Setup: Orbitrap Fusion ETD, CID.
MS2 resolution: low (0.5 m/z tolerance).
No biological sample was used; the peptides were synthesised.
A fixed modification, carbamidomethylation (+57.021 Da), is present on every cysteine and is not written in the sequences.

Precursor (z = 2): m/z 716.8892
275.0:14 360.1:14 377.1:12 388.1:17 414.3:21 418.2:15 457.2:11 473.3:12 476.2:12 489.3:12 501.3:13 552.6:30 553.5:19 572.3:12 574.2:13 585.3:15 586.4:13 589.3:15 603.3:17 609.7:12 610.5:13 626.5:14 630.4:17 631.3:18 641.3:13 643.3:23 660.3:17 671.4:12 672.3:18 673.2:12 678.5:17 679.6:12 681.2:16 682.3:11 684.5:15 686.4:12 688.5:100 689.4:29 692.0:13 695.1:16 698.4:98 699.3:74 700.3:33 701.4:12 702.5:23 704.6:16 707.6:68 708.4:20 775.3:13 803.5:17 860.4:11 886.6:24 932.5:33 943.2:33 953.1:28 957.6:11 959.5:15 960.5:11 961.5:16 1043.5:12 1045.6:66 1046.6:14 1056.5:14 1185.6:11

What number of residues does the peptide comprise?
The peptide is 13 residues long.

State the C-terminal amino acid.
K (lysine).

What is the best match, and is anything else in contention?
CGGILETILVETK (99%)

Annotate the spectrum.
[(275.0, "b3"), (360.1, "a4 or y3-17"), (377.1, "y3"), (388.1, "b4"), (473.3, "a5"), (476.2, "y4"), (501.3, "b5"), (572.3, "y5-17"), (589.3, "y5"), (630.4, "b6"), (702.5, "y6"), (707.6, "precursor-18^2"), (803.5, "y7"), (932.5, "y8"), (957.6, "b9"), (1045.6, "y9"), (1046.6, "y9 iso1"), (1056.5, "b10"), (1185.6, "b11")]

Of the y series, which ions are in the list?
y3, y4, y5, y6, y7, y8 and y9.

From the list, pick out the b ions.
b3, b4, b5, b6, b9, b10 and b11.

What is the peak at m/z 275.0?
The peak at m/z 275.0 is the ion b3, which here means the first 3 residues (CGG), charge 1+.